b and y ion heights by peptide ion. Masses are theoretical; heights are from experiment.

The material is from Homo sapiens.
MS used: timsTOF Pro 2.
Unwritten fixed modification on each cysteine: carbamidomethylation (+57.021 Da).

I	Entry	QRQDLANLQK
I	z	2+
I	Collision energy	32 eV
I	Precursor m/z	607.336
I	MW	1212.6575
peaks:
[1085.6062, 17] = y9+
[1067.5592, 83] = b9+
[939.5007, 78] = b8+
[826.4166, 95] = b7+
[712.3737, 71] = b6+
[686.4196, 100] = y6+
END

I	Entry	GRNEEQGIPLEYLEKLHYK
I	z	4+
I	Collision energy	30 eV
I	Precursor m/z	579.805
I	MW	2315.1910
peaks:
[1222.6466, 21] = y9+
[1093.6040, 30] = y8+
[930.5407, 14] = y7+
[884.4221, 37] = b8+
[865.9774, 31] = y14++
[817.4567, 31] = y6+
[801.9481, 42] = y13++
[771.3380, 99] = b7+
[716.8954, 100] = y11++
[714.3165, 21] = b6+
[668.3690, 47] = y10++
[612.3044, 28] = b11++
[611.8270, 80] = y9++
[586.2579, 70] = b5+
[457.2154, 26] = b4+
[447.2350, 41] = y3+
[386.1726, 71] = b7++
END

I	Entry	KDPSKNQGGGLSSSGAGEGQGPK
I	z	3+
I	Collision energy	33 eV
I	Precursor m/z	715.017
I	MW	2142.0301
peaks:
[1061.4858, 39] = y12+
[1007.9749, 70] = y22++
[974.4537, 44] = y11+
[950.4614, 79] = y21++
[921.9325, 27] = b20++
[887.4218, 45] = y10+
[855.4319, 32] = b8+
[800.3897, 42] = y9+
[794.3715, 47] = y18++
[743.3682, 48] = y8+
[737.3500, 51] = y17++
[736.3604, 44] = b16++
[673.3207, 27] = y16++
[672.3311, 73] = y7+
[615.3097, 48] = y6+
[585.2991, 89] = b12++
[556.3090, 13] = b5+
[541.7831, 100] = b11++
[531.2465, 87] = y12++
[487.7305, 64] = y11++
[486.2671, 38] = y5+
[301.1870, 73] = y3+
END

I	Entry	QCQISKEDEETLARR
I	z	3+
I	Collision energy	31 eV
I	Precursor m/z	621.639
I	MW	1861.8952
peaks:
[1118.4783, 16] = b9+
[874.4741, 39] = y7+
[867.9256, 37] = y14++
[787.9103, 6] = y13++
[723.8810, 63] = y12++
[667.3389, 100] = y11++
[623.8229, 53] = y10++
[616.3889, 19] = y5+
[437.7407, 74] = y7++
[417.1551, 32] = b3+
[402.2572, 47] = y3+
[289.0965, 14] = b2+
END

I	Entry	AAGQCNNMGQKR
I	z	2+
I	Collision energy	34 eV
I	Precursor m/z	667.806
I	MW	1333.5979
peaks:
[1135.5095, 46] = y9+
[1032.3986, 14] = b10+
[904.3400, 57] = b9+
[847.4203, 57] = y7+
[619.3345, 100] = y5+
[431.2725, 47] = y3+
[303.2139, 56] = y2+
END

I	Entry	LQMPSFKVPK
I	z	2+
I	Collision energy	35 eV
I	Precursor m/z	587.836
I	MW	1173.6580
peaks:
[1061.5812, 22] = y9+
[933.5226, 39] = y8+
[931.5070, 27] = b8+
[832.4386, 7] = b7+
[802.4822, 100] = y7+
[705.4294, 19] = y6+
[704.3436, 17] = b6+
[618.3973, 24] = y5+
[471.3289, 16] = y4+
[373.1904, 24] = b3+
[244.1656, 16] = y2+
[242.1499, 45] = b2+
END

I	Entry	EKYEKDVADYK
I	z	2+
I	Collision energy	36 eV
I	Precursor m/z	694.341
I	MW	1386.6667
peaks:
[1130.5364, 42] = y9+
[1078.5051, 43] = b9+
[967.4731, 50] = y8+
[838.4305, 54] = y7+
[793.3727, 43] = b6+
[595.3086, 100] = y5+
[496.2402, 40] = y4+
[310.1761, 65] = y2+
END

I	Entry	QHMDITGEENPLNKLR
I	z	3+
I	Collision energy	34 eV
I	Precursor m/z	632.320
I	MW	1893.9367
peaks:
[1629.8265, 7] = y14+
[1270.6750, 46] = y11+
[1169.6273, 37] = y10+
[1041.4305, 34] = b9+
[983.5632, 59] = y8+
[854.5207, 46] = y7+
[815.4169, 100] = y14++
[749.8966, 50] = y13++
[740.4777, 75] = y6+
[726.3239, 39] = b6+
[692.3832, 8] = y12++
[643.4250, 37] = y5+
[635.8411, 78] = y11++
[585.3173, 66] = y10++
[530.3409, 54] = y4+
[492.2853, 47] = y8++
[456.6976, 66] = b8++
[313.1418, 72] = b5++
[288.2030, 66] = y2+
END

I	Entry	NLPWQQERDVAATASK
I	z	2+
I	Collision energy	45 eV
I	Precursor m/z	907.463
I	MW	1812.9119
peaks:
[1580.7816, 48] = b14+
[1167.5542, 39] = b9+
[918.5003, 100] = y9+
[647.3723, 17] = y7+
[548.3038, 30] = y6+
[406.2296, 69] = y4+
END